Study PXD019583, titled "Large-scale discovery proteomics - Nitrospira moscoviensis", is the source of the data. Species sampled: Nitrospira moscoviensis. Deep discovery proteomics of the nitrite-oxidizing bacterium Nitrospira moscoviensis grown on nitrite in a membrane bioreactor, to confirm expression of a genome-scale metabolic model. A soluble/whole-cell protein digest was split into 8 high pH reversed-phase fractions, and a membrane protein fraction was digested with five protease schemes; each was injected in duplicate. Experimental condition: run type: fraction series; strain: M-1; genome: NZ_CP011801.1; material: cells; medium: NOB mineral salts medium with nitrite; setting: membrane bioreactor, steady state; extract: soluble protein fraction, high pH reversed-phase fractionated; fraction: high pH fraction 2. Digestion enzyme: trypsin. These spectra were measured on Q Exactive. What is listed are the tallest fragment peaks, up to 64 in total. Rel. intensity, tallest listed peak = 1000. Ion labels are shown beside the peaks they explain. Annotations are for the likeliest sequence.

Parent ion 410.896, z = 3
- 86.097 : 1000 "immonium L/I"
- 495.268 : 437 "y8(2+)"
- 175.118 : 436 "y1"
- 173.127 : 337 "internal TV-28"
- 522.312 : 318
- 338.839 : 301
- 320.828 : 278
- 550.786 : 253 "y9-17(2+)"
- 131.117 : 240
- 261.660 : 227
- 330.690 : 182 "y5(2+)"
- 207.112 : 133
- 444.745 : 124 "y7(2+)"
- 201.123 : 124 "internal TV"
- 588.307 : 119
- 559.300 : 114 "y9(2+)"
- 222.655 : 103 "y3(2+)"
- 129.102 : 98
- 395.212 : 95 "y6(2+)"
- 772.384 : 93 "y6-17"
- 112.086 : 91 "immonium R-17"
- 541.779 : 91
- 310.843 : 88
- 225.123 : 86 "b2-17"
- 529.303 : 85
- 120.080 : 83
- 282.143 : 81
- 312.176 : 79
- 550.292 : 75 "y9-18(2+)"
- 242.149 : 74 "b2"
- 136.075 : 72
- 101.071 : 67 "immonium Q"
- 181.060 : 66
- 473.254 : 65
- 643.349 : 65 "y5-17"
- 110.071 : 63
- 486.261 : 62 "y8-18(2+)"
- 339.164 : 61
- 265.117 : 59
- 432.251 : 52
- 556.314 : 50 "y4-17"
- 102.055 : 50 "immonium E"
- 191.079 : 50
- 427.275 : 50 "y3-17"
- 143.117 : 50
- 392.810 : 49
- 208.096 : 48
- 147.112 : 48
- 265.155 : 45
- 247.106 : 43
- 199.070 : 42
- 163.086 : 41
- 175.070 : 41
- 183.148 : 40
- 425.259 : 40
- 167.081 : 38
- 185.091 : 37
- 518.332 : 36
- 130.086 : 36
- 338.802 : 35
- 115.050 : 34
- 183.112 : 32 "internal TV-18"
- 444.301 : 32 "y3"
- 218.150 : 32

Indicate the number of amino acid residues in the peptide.
10 residues.

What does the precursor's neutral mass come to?
Multiplying (m/z − 1.00728) by 3 gives a neutral mass of 1229.666 Da.

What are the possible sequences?
LQTVESEIRR - almost certain

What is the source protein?
Polymerase nucleotidyl transferase domain-containing protein (NITMOv2_3208, A0A0K2GG52), residues 15 to 24.

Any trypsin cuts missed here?
The sequence shows 1: after R9.